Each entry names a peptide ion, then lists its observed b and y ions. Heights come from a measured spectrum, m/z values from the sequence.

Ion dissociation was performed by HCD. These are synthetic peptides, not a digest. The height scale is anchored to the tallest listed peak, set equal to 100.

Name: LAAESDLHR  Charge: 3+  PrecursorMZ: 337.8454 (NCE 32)
• 156.59 : 7 = y2 2+
• 175.12 : 95 = y1
• 185.13 : 16 = b2
• 213.13 : 4 = y3 2+
• 270.65 : 6 = y4 2+
• 312.18 : 51 = y2
• 314.16 : 7 = y5 2+
• 414.20 : 4 = y7 2+
• 425.26 : 80 = y3
• 540.29 : 24 = y4
• 627.32 : 100 = y5
• 756.36 : 49 = y6
• 827.40 : 11 = y7

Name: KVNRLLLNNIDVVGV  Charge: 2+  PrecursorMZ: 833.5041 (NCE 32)
• 118.09 : 1 = y1
• 175.11 : 5 = y2
• 274.18 : 6 = y3
• 476.31 : 3 = b8 2+
• 498.31 : 2 = b4
• 533.33 : 17 = b9 2+
• 589.87 : 10 = b10 2+
• 611.40 : 5 = b5
• 647.39 : 100 = b11 2+
• 696.92 : 24 = b12 2+
• 724.48 : 9 = b6
• 746.45 : 6 = b13 2+
• 774.96 : 1 = b14 2+
• 837.57 : 9 = b7
• 951.61 : 5 = b8
• 1065.65 : 5 = b9
• 1178.74 : 4 = b10
• 1293.76 : 13 = b11
• 1392.83 : 6 = b12

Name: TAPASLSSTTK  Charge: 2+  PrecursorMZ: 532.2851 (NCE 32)
• 147.11 : 7 = y1
• 173.09 : 13 = b2
• 248.16 : 5 = y2
• 270.14 : 1 = b3
• 341.18 : 1 = b4
• 349.21 : 4 = y3
• 436.24 : 5 = y4
• 446.24 : 100 = y9 2+
• 481.76 : 2 = y10 2+
• 523.27 : 21 = y5
• 636.36 : 12 = y6
• 723.39 : 68 = y7
• 794.43 : 55 = y8
• 891.48 : 41 = y9

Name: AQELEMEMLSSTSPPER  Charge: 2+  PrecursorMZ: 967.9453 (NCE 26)
• 175.12 : 19 = y1
• 200.10 : 18 = b2
• 329.15 : 37 = b3
• 401.21 : 5 = y3
• 442.23 : 8 = b4
• 498.27 : 100 = y4
• 571.27 : 6 = b5
• 585.30 : 34 = y5
• 686.35 : 9 = y6
• 702.31 : 6 = b6
• 773.38 : 40 = y7
• 831.36 : 17 = b7
• 860.41 : 79 = y8
• 962.40 : 25 = b8
• 973.49 : 42 = y9
• 1075.48 : 11 = b9
• 1104.54 : 41 = y10
• 1162.51 : 7 = b10
• 1233.58 : 36 = y11
• 1364.62 : 34 = y12
• 1493.66 : 34 = y13
• 1606.75 : 14 = y14

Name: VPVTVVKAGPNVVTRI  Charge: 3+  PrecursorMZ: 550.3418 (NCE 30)
• 132.10 : 3 = y1
• 197.13 : 34 = b2
• 296.20 : 5 = b3
• 389.25 : 3 = y3
• 397.24 : 5 = b4
• 399.75 : 2 = y7 2+
• 488.32 : 8 = y4
• 496.31 : 2 = b5
• 527.82 : 16 = y10 2+
• 531.82 : 2 = b11 2+
• 577.36 : 25 = y11 2+
• 587.39 : 2 = y5
• 626.89 : 17 = y12 2+
• 677.41 : 100 = y13 2+
• 701.43 : 1 = y6
• 726.95 : 37 = y14 2+
• 775.47 : 14 = y15 2+
• 798.48 : 5 = y7
• 855.50 : 13 = y8
• 926.54 : 16 = y9
• 1054.64 : 5 = y10
• 1153.71 : 2 = y11

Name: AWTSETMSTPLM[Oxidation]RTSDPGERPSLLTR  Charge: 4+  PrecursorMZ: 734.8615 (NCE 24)
• 258.12 : 28 = b2
• 359.17 : 6 = b3
• 563.32 : 100 = y10 2+
• 575.25 : 2 = b5
• 648.01 : 5 = y17 3+
• 681.69 : 3 = y18 3+
• 710.70 : 12 = y19 3+
• 754.38 : 10 = y20 3+
• 788.07 : 18 = y21 3+
• 831.08 : 8 = y22 3+
• 860.09 : 22 = y23 3+
• 893.77 : 43 = y24 3+
• 906.40 : 2 = b16 2+

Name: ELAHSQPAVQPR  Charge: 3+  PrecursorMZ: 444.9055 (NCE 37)
• 136.59 : 2 = y2 2+
• 175.12 : 29 = y1
• 226.12 : 1 = b4 2+
• 243.13 : 2 = b2
• 272.17 : 49 = y2
• 334.20 : 7 = y6 2+
• 400.23 : 37 = y3
• 451.23 : 6 = b4
• 499.30 : 100 = y4
• 510.27 : 2 = y9 2+
• 570.34 : 39 = y5
• 666.32 : 11 = b6
• 667.39 : 32 = y6
• 795.45 : 3 = y7
• 882.48 : 7 = y8

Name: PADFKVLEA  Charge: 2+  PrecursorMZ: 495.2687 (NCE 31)
• 169.10 : 100 = b2
• 219.10 : 38 = y2
• 284.12 : 100 = b3
• 386.22 : 22 = b7 2+
• 431.19 : 76 = b4
• 450.74 : 19 = b8 2+
• 559.29 : 41 = b5
• 658.36 : 53 = b6
• 706.41 : 34 = y6
• 771.44 : 36 = b7
• 821.44 : 53 = y7
• 892.48 : 76 = y8